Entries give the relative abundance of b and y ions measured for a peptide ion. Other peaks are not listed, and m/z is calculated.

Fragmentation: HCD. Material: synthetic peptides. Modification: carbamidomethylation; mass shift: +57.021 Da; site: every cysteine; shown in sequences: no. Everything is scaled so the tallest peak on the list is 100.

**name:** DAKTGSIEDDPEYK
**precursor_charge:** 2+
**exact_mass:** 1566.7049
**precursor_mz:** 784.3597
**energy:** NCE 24
# ProductMz,Height,annotation
147.113,6.0,y1
310.176,24.0,y2
315.166,13.0,b3
416.214,16.0,b4
439.219,1.0,y3
473.235,4.0,b5
536.271,100.0,y4
560.267,4.0,b6
651.298,16.0,y5
673.352,8.0,b7
691.328,36.0,y12^2+
711.307,2.0,b13^2+
726.846,48.0,y13^2+
766.325,9.0,y6
802.394,5.0,b8
895.368,15.0,y7
917.421,18.0,b9
1008.452,8.0,y8
1032.448,67.0,b10
1095.484,8.0,y9
1152.505,26.0,y10
1253.553,37.0,y11
1258.543,15.0,b12
1421.607,3.0,b13

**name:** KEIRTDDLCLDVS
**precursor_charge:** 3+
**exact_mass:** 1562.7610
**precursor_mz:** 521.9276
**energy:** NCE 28
# ProductMz,Height,annotation
106.050,18.0,y1
205.118,7.0,y2
429.719,2.0,b7^2+
486.261,7.0,b8^2+
566.277,36.0,b9^2+
622.819,11.0,b10^2+
680.332,100.0,b11^2+
729.867,8.0,b12^2+
743.405,1.0,b6
858.432,2.0,b7
971.516,2.0,b8
1359.657,1.0,b11

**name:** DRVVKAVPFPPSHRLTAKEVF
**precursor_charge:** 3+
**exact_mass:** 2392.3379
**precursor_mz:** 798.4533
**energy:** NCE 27
# ProductMz,Height,annotation
166.086,11.3,y1
265.155,8.1,y2
272.135,4.8,b2
384.740,4.8,b7^2+
433.266,14.5,b8^2+
470.272,4.8,b4
506.801,22.6,b9^2+
522.292,4.8,y4
550.814,4.8,y9^2+
555.327,16.1,b10^2+
691.383,100.0,y12^2+
768.473,38.7,b7
813.444,25.8,y14^2+
865.525,4.8,b8
936.534,4.8,b17^2+
1000.581,25.8,b18^2+
1012.594,45.2,b9
1065.103,21.0,b19^2+
1284.706,11.3,y11
1381.759,11.3,y12

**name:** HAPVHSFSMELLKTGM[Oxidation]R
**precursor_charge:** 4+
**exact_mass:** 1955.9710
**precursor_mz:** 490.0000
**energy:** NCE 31
# ProductMz,Height,annotation
175.119,15.6,y1
203.116,4.4,b4^2+
209.103,64.5,b2
271.645,53.3,b5^2+
304.663,13.3,y5^2+
306.156,13.3,b3
315.161,35.5,b6^2+
361.205,4.4,y6^2+
379.176,15.6,y3
388.696,4.4,b7^2+
405.224,73.3,b4
417.747,4.4,y7^2+
432.212,22.2,b8^2+
480.223,68.9,y4
497.732,11.1,b9^2+
518.259,11.1,y13^3+
547.788,8.9,y9^2+
562.253,100.0,b10^2+
583.632,8.9,y15^3+
591.305,33.3,y10^2+
608.318,42.2,y5
618.795,33.3,b11^2+
629.315,4.4,b6
664.839,20.0,y11^2+
675.337,4.4,b12^2+
708.355,37.8,y12^2+
721.403,15.6,y6
776.384,4.4,b7
776.884,8.9,y13^2+
834.487,4.4,y7
1123.499,8.9,b10

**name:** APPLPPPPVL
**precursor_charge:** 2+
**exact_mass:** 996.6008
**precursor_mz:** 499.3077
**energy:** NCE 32
# ProductMz,Height,annotation
132.102,29.2,y1
169.097,21.9,b2
266.150,19.8,b3
328.223,14.6,y3
379.234,25.0,b4
425.276,35.4,y4
476.287,69.8,b5
522.329,17.7,y5
573.340,100.0,b6
619.381,49.0,y6
670.392,22.9,b7
866.513,11.5,b9

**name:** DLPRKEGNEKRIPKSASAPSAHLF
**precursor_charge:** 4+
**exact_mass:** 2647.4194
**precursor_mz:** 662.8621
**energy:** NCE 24
# ProductMz,Height,annotation
279.170,1.0,y2
554.653,1.0,b14^3+
607.343,2.0,b16^3+
636.353,1.0,b17^3+
660.032,9.0,b18^3+
663.364,100.0,y13^2+
671.351,3.0,y6
745.073,3.0,b21^3+
790.759,4.0,b22^3+

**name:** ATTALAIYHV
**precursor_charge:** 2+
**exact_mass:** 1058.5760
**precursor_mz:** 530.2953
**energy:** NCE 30
# ProductMz,Height,annotation
118.086,12.0,y1
173.092,61.0,b2
255.145,90.0,y2
274.140,10.0,b3
345.177,16.0,b4
358.211,14.0,y6^2+
418.208,53.0,y3
458.261,8.0,b5
531.293,41.0,y4
602.330,100.0,y5
715.414,89.0,y6
786.451,52.0,y7
887.499,55.0,y8

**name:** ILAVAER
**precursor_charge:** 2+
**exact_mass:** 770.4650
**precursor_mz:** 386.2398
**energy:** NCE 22
# ProductMz,Height,annotation
175.119,2.0,y1
227.175,28.0,b2
298.213,6.0,b3
329.698,2.0,y6^2+
375.199,9.0,y3
474.267,13.0,y4
545.304,100.0,y5
658.388,19.0,y6